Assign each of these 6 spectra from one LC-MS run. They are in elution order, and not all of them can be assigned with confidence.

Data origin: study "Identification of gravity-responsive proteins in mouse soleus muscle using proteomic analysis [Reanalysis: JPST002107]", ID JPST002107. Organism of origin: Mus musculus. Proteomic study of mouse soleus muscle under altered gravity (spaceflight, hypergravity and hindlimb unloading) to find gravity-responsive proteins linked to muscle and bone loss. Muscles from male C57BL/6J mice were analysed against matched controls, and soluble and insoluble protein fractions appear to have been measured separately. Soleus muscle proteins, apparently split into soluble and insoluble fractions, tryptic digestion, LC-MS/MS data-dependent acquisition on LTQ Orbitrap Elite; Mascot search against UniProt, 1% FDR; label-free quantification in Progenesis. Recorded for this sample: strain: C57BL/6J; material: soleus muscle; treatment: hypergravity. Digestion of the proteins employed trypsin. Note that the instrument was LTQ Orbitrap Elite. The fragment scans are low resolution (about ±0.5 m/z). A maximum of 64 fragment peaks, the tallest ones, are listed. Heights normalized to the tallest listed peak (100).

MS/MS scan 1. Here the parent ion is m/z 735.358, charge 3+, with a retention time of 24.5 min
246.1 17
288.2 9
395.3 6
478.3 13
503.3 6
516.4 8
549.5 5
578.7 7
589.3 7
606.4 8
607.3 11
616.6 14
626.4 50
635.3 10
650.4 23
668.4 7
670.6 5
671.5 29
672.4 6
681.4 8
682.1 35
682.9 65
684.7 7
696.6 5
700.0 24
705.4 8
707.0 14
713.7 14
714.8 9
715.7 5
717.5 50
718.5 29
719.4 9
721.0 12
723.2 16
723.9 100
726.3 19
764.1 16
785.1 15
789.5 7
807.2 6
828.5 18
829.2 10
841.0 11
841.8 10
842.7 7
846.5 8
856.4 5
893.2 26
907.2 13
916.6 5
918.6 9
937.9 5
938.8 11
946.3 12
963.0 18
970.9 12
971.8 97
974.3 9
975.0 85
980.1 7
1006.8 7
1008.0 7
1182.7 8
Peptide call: QKYEETH[Carbamidomethyl]AELEASQKEAR (tentative); alternatively QKYEETHAE[Carbamidomethyl]LEASQKEAR (doubtful)
The doubt is over which residue is modified.
Ions assigned under the best match:
246.1 17 y_2+
288.2 9 unknown
395.3 6 y_7++
478.3 13 unknown
503.3 6 y_4+
516.4 8 y_9++
549.5 5 b_4+
578.7 7 unknown
589.3 7 unknown
606.4 8 unknown
607.3 11 unknown
616.6 14 y_11++
626.4 50 unknown
635.3 10 unknown
650.4 23 a_5+ or y_16+++
668.4 7 unknown
670.6 5 unknown
671.5 29 unknown
672.4 6 unknown
681.4 8 unknown
682.1 35 unknown
682.9 65 unknown
684.7 7 unknown
696.6 5 unknown
700.0 24 unknown
705.4 8 unknown
707.0 14 unknown
713.7 14 y_12++
714.8 9 unknown
715.7 5 unknown
717.5 50 unknown
718.5 29 unknown
719.4 9 unknown
721.0 12 unknown
723.2 16 unknown
723.9 100 unknown
726.3 19 unknown
764.1 16 y_13++
785.1 15 unknown
789.5 7 y_7+
807.2 6 unknown
828.5 18 y_14++
829.2 10 unknown
841.0 11 unknown
841.8 10 unknown
842.7 7 unknown
846.5 8 unknown
856.4 5 unknown
893.2 26 y_15++
907.2 13 unknown
916.6 5 unknown
918.6 9 y_8+
937.9 5 unknown
938.8 11 unknown
946.3 12 unknown
963.0 18 unknown
970.9 12 b_16-H2O++
971.8 97 unknown
974.3 9 y_16++
975.0 85 unknown
980.1 7 b_16++
1006.8 7 unknown
1008.0 7 unknown
1182.7 8 unknown

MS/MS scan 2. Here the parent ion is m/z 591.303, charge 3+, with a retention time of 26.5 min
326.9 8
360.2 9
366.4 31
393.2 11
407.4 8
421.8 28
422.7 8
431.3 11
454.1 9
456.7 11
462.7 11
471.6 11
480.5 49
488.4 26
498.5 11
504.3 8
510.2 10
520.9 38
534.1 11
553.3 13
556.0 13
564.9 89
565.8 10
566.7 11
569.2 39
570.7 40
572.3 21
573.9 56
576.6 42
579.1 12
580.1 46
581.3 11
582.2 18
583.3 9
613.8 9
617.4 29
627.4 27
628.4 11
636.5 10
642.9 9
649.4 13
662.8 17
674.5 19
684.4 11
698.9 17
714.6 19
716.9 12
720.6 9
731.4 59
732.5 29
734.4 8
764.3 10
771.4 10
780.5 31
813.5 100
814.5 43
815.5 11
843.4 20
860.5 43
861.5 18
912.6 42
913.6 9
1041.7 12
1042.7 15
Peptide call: VRELEGEVENEQK[Carbamidomethyl]R (leaning)
Ions assigned:
326.9 8 unknown
360.2 9 y_2+
366.4 31 y_5++
393.2 11 unknown
407.4 8 b_7++
421.8 28 unknown
422.7 8 unknown
431.3 11 unknown
454.1 9 unknown
456.7 11 b_8++
462.7 11 unknown
471.6 11 unknown
480.5 49 y_7++
488.4 26 y_3+
498.5 11 b_4+
504.3 8 unknown
510.2 10 unknown
520.9 38 unknown
534.1 11 unknown
553.3 13 unknown
556.0 13 unknown
564.9 89 unknown
565.8 10 unknown
566.7 11 unknown
569.2 39 unknown
570.7 40 unknown
572.3 21 unknown
573.9 56 unknown
576.6 42 unknown
579.1 12 unknown
580.1 46 unknown
581.3 11 unknown
582.2 18 unknown
583.3 9 unknown
613.8 9 unknown
617.4 29 y_4+
627.4 27 b_5+
628.4 11 b_5+ isotope
636.5 10 unknown
642.9 9 b_11++
649.4 13 unknown
662.8 17 unknown
674.5 19 unknown
684.4 11 b_6+
698.9 17 unknown
714.6 19 unknown
716.9 12 unknown
720.6 9 unknown
731.4 59 y_5+
732.5 29 y_5+ isotope
734.4 8 unknown
764.3 10 unknown
771.4 10 unknown
780.5 31 unknown
813.5 100 b_7+
814.5 43 b_7+ isotope
815.5 11 unknown
843.4 20 y_6-NH3+
860.5 43 y_6+
861.5 18 y_6+ isotope
912.6 42 b_8+
913.6 9 b_8+ isotope
1041.7 12 b_9+
1042.7 15 unknown

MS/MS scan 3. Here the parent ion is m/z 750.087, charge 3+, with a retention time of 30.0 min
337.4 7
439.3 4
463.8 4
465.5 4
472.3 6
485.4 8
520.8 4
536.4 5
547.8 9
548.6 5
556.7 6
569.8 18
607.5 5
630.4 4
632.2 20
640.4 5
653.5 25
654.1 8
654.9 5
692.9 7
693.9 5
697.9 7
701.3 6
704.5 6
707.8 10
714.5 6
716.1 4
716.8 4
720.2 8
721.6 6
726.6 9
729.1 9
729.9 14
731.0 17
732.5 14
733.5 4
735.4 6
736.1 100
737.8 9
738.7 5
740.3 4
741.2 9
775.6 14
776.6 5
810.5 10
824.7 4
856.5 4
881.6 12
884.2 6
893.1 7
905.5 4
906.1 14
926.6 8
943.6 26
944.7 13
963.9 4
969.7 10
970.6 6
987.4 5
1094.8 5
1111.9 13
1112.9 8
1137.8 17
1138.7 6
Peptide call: KPAAAPAPAPAPAPAPAK[Carbamyl]PKEEK (leaning); alternatively KPAAAPAPAPAPAPAPAKPK[Carbamyl]EEK (doubtful)
The doubt is over which residue is modified.
Ions assigned under the best match:
337.4 7 unknown
439.3 4 b_5+
463.8 4 unknown
465.5 4 unknown
472.3 6 unknown
485.4 8 y_8++
520.8 4 unknown
536.4 5 b_6+
547.8 9 unknown
548.6 5 unknown
556.7 6 unknown
569.8 18 unknown
607.5 5 b_7+
630.4 4 y_5+
632.2 20 unknown
640.4 5 b_15++
653.5 25 y_12++
654.1 8 unknown
654.9 5 unknown
692.9 7 unknown
693.9 5 unknown
697.9 7 unknown
701.3 6 unknown
704.5 6 b_8+
707.8 10 y_22+++
714.5 6 unknown
716.1 4 unknown
716.8 4 unknown
720.2 8 unknown
721.6 6 unknown
726.6 9 unknown
729.1 9 unknown
729.9 14 unknown
731.0 17 unknown
732.5 14 unknown
733.5 4 unknown
735.4 6 unknown
736.1 100 unknown
737.8 9 y_14++
738.7 5 unknown
740.3 4 unknown
741.2 9 unknown
775.6 14 b_9+
776.6 5 b_9+ isotope
810.5 10 unknown
824.7 4 unknown
856.5 4 unknown
881.6 12 unknown
884.2 6 unknown
893.1 7 unknown
905.5 4 unknown
906.1 14 unknown
926.6 8 b_11-NH3+
943.6 26 b_11+
944.7 13 b_11+ isotope
963.9 4 unknown
969.7 10 y_8+
970.6 6 y_8+ isotope
987.4 5 unknown
1094.8 5 unknown
1111.9 13 b_13+
1112.9 8 b_13+ isotope
1137.8 17 y_10+
1138.7 6 y_10+ isotope

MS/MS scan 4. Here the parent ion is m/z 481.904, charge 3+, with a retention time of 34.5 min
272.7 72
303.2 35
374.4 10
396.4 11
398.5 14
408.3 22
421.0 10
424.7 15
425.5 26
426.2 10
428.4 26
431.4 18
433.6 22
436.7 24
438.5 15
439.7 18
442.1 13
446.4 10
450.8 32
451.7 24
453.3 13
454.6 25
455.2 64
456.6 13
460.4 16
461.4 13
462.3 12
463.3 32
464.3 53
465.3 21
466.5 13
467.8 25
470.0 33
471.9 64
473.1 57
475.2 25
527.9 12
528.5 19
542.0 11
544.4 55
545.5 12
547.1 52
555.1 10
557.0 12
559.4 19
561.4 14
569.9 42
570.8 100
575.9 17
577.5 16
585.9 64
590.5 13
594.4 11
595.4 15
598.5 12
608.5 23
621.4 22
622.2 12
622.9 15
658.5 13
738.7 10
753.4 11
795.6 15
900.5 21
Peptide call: GAAGPP[Oxidation]GATGFP[Oxidation]GAAGR (leaning)
Ions assigned:
272.7 72 y_6++
303.2 35 y_3+
374.4 10 y_4+
396.4 11 unknown
398.5 14 unknown
408.3 22 unknown
421.0 10 unknown
424.7 15 unknown
425.5 26 y_9++
426.2 10 unknown
428.4 26 unknown
431.4 18 y_5+
433.6 22 unknown
436.7 24 unknown
438.5 15 unknown
439.7 18 unknown
442.1 13 unknown
446.4 10 unknown
450.8 32 b_11++
451.7 24 unknown
453.3 13 unknown
454.6 25 unknown
455.2 64 unknown
456.6 13 unknown
460.4 16 unknown
461.4 13 unknown
462.3 12 unknown
463.3 32 unknown
464.3 53 unknown
465.3 21 unknown
466.5 13 unknown
467.8 25 unknown
470.0 33 unknown
471.9 64 unknown
473.1 57 unknown
475.2 25 unknown
527.9 12 unknown
528.5 19 unknown
542.0 11 unknown
544.4 55 y_6+
545.5 12 y_6+ isotope
547.1 52 unknown
555.1 10 unknown
557.0 12 unknown
559.4 19 unknown
561.4 14 unknown
569.9 42 unknown
570.8 100 unknown
575.9 17 unknown
577.5 16 unknown
585.9 64 unknown
590.5 13 unknown
594.4 11 y_13++
595.4 15 b_8+
598.5 12 unknown
608.5 23 unknown
621.4 22 unknown
622.2 12 unknown
622.9 15 y_14++
658.5 13 y_15++
738.7 10 unknown
753.4 11 b_10+
795.6 15 unknown
900.5 21 b_11+

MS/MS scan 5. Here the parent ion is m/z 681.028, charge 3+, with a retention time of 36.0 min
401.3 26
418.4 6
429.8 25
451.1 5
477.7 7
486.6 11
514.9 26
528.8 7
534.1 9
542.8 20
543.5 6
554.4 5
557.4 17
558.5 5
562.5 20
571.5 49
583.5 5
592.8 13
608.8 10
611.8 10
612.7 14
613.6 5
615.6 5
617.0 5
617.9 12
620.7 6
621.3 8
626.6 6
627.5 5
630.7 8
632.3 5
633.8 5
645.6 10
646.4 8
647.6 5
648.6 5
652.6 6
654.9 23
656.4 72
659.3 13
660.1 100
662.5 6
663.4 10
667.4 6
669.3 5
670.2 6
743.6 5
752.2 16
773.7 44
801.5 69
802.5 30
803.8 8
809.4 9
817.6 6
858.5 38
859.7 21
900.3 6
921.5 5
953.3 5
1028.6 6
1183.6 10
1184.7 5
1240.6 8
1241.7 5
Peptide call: [Carbamidomethyl]-AASGTKEDPNLVPSISNKR (doubtful)
Ions assigned:
401.3 26 y_7++
418.4 6 unknown
429.8 25 unknown
451.1 5 unknown
477.7 7 unknown
486.6 11 unknown
514.9 26 b_10++
528.8 7 unknown
534.1 9 unknown
542.8 20 unknown
543.5 6 unknown
554.4 5 unknown
557.4 17 unknown
558.5 5 unknown
562.5 20 b_11-H2O++
571.5 49 b_11++
583.5 5 unknown
592.8 13 unknown
608.8 10 unknown
611.8 10 b_12-H2O++
612.7 14 y_11++
613.6 5 unknown
615.6 5 unknown
617.0 5 unknown
617.9 12 unknown
620.7 6 unknown
621.3 8 unknown
626.6 6 unknown
627.5 5 unknown
630.7 8 unknown
632.3 5 unknown
633.8 5 unknown
645.6 10 unknown
646.4 8 unknown
647.6 5 unknown
648.6 5 unknown
652.6 6 unknown
654.9 23 unknown
656.4 72 unknown
659.3 13 unknown
660.1 100 unknown
662.5 6 unknown
663.4 10 unknown
667.4 6 unknown
669.3 5 b_13++
670.2 6 unknown
743.6 5 unknown
752.2 16 unknown
773.7 44 unknown
801.5 69 y_7+
802.5 30 y_7+ isotope
803.8 8 b_16-H2O++
809.4 9 unknown
817.6 6 b_8+
858.5 38 unknown
859.7 21 unknown
900.3 6 unknown
921.5 5 y_17++
953.3 5 unknown
1028.6 6 b_10+
1183.6 10 unknown
1184.7 5 unknown
1240.6 8 b_12+
1241.7 5 b_12+ isotope

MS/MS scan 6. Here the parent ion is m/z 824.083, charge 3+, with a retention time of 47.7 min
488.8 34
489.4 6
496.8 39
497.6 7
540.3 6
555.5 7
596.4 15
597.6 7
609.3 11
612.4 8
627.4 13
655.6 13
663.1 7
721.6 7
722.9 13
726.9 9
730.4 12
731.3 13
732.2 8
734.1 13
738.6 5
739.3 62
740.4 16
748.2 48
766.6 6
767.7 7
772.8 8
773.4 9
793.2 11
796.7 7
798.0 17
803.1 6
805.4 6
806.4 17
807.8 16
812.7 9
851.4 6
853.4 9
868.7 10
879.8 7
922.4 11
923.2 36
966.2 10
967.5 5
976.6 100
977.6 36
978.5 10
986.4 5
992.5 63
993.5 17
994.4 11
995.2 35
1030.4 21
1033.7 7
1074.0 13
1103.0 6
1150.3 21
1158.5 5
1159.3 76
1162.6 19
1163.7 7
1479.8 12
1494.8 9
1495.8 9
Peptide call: GPP[Oxidation]GSAGSP[Oxidation]GKDGLNGLP[Oxidation]GPIGPP[Oxidation]GPR (tentative)
Ions assigned:
488.8 34 y_10++
489.4 6 unknown
496.8 39 unknown
497.6 7 unknown
540.3 6 b_7+
555.5 7 unknown
596.4 15 y_6+
597.6 7 unknown
609.3 11 b_8-H2O+
612.4 8 unknown
627.4 13 b_8+
655.6 13 unknown
663.1 7 b_15++
721.6 7 unknown
722.9 13 unknown
726.9 9 unknown
730.4 12 unknown
731.3 13 unknown
732.2 8 unknown
734.1 13 unknown
738.6 5 unknown
739.3 62 unknown
740.4 16 unknown
748.2 48 b_17++
766.6 6 unknown
767.7 7 unknown
772.8 8 unknown
773.4 9 y_16++
793.2 11 unknown
796.7 7 unknown
798.0 17 unknown
803.1 6 unknown
805.4 6 y_26+++
806.4 17 y_8+
807.8 16 unknown
812.7 9 unknown
851.4 6 unknown
853.4 9 unknown
868.7 10 unknown
879.8 7 unknown
922.4 11 y_19++
923.2 36 unknown
966.2 10 y_20++
967.5 5 unknown
976.6 100 y_10+
977.6 36 y_10+ isotope
978.5 10 unknown
986.4 5 unknown
992.5 63 unknown
993.5 17 unknown
994.4 11 unknown
995.2 35 unknown
1030.4 21 y_22++
1033.7 7 unknown
1074.0 13 y_23++
1103.0 6 unknown
1150.3 21 unknown
1158.5 5 y_25++
1159.3 76 unknown
1162.6 19 unknown
1163.7 7 unknown
1479.8 12 unknown
1494.8 9 b_17+
1495.8 9 b_17+ isotope